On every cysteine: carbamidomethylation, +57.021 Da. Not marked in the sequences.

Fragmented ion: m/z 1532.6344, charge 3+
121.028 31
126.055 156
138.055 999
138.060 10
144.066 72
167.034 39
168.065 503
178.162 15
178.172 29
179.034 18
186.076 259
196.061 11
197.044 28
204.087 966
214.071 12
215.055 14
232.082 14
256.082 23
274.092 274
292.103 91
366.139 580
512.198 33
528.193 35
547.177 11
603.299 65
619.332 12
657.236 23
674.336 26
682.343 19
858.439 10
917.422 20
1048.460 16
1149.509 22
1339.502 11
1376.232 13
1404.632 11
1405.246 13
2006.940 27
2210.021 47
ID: AVISMLN[Glycan:HexNAc5Hex7Fuc1NeuAc1]ETMNEAPEETK with an M+2 precursor
Chance of being right: 0.90
Bonds covered: 5 of 17
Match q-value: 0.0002
Observed mass: 4594.881 Da (M+2 peak)
Order taken from the database: A1-E8, N11-E12, P14-K18
Explained peaks:
121.028 31 unknown
126.055 156 unknown
138.055 999 HexNAc fragment oxonium
138.060 10 unknown
144.066 72 HexNAc fragment oxonium
167.034 39 unknown
168.065 503 HexNAc-2H2O oxonium
178.162 15 unknown
178.172 29 unknown
179.034 18 unknown
186.076 259 HexNAc-H2O oxonium
196.061 11 unknown
197.044 28 unknown
204.087 966 HexNAc oxonium
214.071 12 unknown
215.055 14 unknown
232.082 14 unknown
256.082 23 unknown
274.092 274 NeuAc-H2O oxonium
292.103 91 NeuAc oxonium
366.139 580 HexHexNAc oxonium
512.198 33 HexHexNAcFuc oxonium
528.193 35 Hex2HexNAc oxonium
547.177 11 unknown
603.299 65 y(5)
619.332 12 unknown
657.236 23 HexHexNAcNeuAc oxonium
674.336 26 y(6)
682.343 19 unknown
858.439 10 b(8)
917.422 20 y(8)
1048.460 16 y(9)
1149.509 22 y(10)
1339.502 11 unknown
1376.232 13 unknown
1404.632 11 unknown
1405.246 13 unknown
2006.940 27 Y0
2210.021 47 Y1

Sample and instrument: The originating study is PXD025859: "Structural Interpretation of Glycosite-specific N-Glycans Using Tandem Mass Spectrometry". Cleaved with trypsin. Recorded with HCD fragmentation (instrument: Orbitrap Fusion Lumos).